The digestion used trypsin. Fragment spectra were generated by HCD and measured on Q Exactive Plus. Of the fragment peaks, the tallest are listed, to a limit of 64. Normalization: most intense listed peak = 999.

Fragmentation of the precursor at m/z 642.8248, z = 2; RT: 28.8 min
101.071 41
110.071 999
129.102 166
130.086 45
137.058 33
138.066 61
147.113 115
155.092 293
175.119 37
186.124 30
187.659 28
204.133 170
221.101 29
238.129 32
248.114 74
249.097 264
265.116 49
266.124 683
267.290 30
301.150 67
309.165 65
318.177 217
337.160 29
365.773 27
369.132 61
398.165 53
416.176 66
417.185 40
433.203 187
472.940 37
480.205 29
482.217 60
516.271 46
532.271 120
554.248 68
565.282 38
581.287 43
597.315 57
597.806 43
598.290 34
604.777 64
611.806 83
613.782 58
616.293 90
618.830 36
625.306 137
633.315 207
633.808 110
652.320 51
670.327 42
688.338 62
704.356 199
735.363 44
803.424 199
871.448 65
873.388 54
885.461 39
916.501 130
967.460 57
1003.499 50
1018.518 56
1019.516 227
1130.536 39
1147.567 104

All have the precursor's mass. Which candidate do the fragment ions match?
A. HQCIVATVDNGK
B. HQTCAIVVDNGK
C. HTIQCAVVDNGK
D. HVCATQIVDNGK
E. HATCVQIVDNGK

Choice A, HQCIVATVDNGK.

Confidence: near certain, 99%
Fragment annotation: imm. Q 101.071, imm. H 110.071, y1-H2O 129.102, y1-NH3 130.086, y1 147.113, y2-H2O 186.124, y2 204.133, a2 238.129, b2-H2O 248.114, b2-NH3 249.097, b2 266.124, y3-NH3 301.150, y3 318.177, b3 369.132, y4-NH3 416.176, y4 433.203, b4 482.217, y5 532.271, y11-H2O^2+ 565.282, b5 581.287, y6-NH3 616.293, y6 633.315, parent-H2O^2+ 633.808, b6 652.320, y7 704.356, b7-H2O 735.363, y8 803.424, y9 916.501, b9 967.460, y10 1019.516, y11-NH3 1130.536, y11 1147.567